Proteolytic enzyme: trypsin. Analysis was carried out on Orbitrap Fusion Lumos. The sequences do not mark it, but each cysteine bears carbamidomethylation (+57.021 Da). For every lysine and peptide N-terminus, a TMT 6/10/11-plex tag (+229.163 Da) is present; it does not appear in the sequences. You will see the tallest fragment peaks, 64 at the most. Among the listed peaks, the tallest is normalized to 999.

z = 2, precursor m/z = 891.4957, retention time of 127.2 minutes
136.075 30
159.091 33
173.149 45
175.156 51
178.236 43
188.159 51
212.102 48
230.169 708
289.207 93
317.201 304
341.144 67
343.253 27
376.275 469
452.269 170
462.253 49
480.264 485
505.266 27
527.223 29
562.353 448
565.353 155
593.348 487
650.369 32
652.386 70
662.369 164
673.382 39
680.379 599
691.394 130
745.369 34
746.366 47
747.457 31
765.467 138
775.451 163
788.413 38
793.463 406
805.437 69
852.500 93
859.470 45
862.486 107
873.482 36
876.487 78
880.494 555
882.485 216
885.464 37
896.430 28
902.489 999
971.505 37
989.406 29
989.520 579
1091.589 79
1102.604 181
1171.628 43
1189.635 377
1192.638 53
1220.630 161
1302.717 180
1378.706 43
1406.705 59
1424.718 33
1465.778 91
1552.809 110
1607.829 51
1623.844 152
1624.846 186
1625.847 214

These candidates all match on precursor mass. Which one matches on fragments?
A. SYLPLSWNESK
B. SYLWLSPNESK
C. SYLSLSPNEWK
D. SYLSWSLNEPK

Candidate C: SYLSLSPNEWK. The counts of b and y ions that match are 8 for A, 8 for B, 19 for C and 10 for D.

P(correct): 99%
Peak labels: y1 376.275 | y2 562.353 | y3 691.394 | y4 805.437 | y5 902.489 | y6 989.520 | y7 1102.604 | y8 1189.635 | y9 1302.717 | y10 1465.778 | b1 317.201 | b2 480.264 | b3 593.348 | b4 680.379 | b5 793.463 | b6 880.494 | b8 1091.589 | b9 1220.630 | b10 1406.705 | y3-H2O 673.382 | y4-NH3 788.413 | y5-NH3 885.464 | y6-H2O 971.505 | y8-H2O 1171.628 | b2-H2O 462.253 | b4-H2O 662.369 | b5-H2O 775.451 | b6-H2O 862.486 | a1 289.207 | a2 452.269 | a3 565.353 | a4 652.386 | a5 765.467 | a6 852.500 | a9 1192.638 | a10 1378.706 | precursor-H2O++ 882.485 | internal PN 212.102 | internal PNE 341.144 | internal PNEW 527.223 | immonium Y 136.075 | immonium W 159.091 | cleaved tag 230.169